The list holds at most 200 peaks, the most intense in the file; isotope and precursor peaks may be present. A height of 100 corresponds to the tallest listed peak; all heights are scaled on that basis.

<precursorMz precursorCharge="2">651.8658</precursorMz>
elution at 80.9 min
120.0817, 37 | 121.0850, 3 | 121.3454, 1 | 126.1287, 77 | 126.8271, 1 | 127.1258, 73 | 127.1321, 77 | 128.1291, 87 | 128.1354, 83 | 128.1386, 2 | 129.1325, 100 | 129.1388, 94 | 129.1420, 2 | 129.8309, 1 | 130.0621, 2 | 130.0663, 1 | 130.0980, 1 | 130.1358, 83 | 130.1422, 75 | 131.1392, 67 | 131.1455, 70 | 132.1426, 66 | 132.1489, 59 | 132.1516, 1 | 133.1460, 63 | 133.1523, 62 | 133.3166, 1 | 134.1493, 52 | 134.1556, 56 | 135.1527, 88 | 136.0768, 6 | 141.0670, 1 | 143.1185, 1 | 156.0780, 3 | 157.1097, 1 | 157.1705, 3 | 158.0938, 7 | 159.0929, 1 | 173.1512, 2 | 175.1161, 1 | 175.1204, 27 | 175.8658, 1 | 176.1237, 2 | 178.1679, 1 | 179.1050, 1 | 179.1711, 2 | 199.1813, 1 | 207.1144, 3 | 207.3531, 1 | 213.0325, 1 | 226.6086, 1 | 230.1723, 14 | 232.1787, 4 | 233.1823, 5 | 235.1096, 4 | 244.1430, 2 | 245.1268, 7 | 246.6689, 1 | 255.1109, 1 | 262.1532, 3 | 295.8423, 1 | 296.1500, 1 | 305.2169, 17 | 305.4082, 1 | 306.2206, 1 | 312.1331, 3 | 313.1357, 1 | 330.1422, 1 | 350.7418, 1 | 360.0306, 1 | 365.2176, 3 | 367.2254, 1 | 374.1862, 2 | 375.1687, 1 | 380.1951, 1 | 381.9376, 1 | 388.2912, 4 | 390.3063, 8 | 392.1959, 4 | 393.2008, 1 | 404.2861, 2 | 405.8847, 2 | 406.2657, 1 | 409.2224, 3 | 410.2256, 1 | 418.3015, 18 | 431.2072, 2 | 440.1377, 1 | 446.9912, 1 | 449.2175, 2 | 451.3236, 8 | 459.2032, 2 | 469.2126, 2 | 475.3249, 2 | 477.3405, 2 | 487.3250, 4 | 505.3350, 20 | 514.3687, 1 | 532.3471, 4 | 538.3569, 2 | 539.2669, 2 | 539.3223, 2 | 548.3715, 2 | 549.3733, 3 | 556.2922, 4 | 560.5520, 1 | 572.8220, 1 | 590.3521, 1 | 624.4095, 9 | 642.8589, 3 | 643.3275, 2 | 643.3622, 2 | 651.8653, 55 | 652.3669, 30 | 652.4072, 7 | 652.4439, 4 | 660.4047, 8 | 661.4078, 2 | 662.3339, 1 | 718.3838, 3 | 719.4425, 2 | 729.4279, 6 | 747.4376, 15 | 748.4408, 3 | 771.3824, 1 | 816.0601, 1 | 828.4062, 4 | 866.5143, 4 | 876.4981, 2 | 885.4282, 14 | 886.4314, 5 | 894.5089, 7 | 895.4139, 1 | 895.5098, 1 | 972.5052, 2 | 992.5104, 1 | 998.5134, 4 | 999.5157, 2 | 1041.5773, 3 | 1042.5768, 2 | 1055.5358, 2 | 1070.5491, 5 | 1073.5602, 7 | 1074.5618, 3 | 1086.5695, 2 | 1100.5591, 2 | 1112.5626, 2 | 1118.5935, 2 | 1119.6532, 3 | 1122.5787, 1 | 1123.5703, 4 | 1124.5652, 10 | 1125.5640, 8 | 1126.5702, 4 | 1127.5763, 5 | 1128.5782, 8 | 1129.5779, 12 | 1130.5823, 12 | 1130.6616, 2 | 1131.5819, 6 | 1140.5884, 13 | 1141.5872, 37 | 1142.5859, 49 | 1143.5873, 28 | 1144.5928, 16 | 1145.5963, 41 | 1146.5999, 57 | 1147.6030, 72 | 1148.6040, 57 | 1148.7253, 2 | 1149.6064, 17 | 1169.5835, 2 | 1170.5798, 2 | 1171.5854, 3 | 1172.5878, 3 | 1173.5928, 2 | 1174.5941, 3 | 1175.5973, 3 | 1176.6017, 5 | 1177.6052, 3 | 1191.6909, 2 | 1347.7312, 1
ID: (tmtpro)-LGGQSFFSR (near certain)
PTMs: a TMTpro tag on the N-terminus
Chemical formula: C53[13C]7H92N14[15N]2O16
Theoretical neutral mass: 1301.7053 Da
Mass error: +9.0 ppm
Intensity explained: 70%
Bonds covered: 8 of 8
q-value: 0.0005
Protein match: KICSTOR subunit 2 (Kics2, Q6P1I3)
Protein positions: 78-86
Organism: Mus musculus
Stretches of unproven order: none
Marked peaks: 175.1204 y1, 262.1532 y2, 409.2224 y3, 556.2922 y4, 643.3275 y5, 771.3824 y6, 828.4062 y7, 885.4282 y8, 418.3015 b1, 475.3249 b2, 532.3471 b3, 660.4047 b4, 747.4376 b5, 894.5089 b6, 1041.5773 b7, 157.1097 y1-H2O, 158.0938 y1-NH3, 244.1430 y2-H2O, 245.1268 y2-NH3, 392.1959 y3-NH3, 539.2669 y4-NH3, 729.4279 b5-H2O, 876.4981 b6-H2O, 390.3063 a1, 719.4425 a5, 866.5143 a6, 642.8589 prec-H2O²⁺, 651.8653 prec²⁺, 330.1422 int(GGQS), 469.2126 int(SFFS), 120.0817 immonium F, 305.2169 cleaved tag, 126.1287 tag reporter, 127.1258 tag reporter, 127.1321 tag reporter, 128.1291 tag reporter, 128.1354 tag reporter, 128.1386 tag reporter, 129.1325 tag reporter, 129.1388 tag reporter, 129.1420 tag reporter, 130.1358 tag reporter, 130.1422 tag reporter, 131.1392 tag reporter, 131.1455 tag reporter, 132.1426 tag reporter, 132.1489 tag reporter, 132.1516 tag reporter, 133.1460 tag reporter, 133.1523 tag reporter, 134.1493 tag reporter, 134.1556 tag reporter, 135.1527 tag reporter, 121.0850 immonium F isotope, 176.1237 y1 isotope, 306.2206 cleaved tag isotope, 393.2008 y3-NH3 isotope, 410.2256 y3 isotope, 643.3622 prec-H2O²⁺ isotope, 652.3669 prec²⁺ isotope, 661.4078 b4 isotope, 748.4408 b5 isotope, 886.4314 y8 isotope, 895.5098 b6 isotope, 1042.5768 b7 isotope

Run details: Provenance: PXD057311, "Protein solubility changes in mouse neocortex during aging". Source organism: Mus musculus. Sample conditions: run type: fraction series; material: neocortex; fraction: basic pH fraction 20. Proteins were proteolysed with trypsin. Peptides were fragmented with HCD and the spectra were recorded on Orbitrap Exploris 480.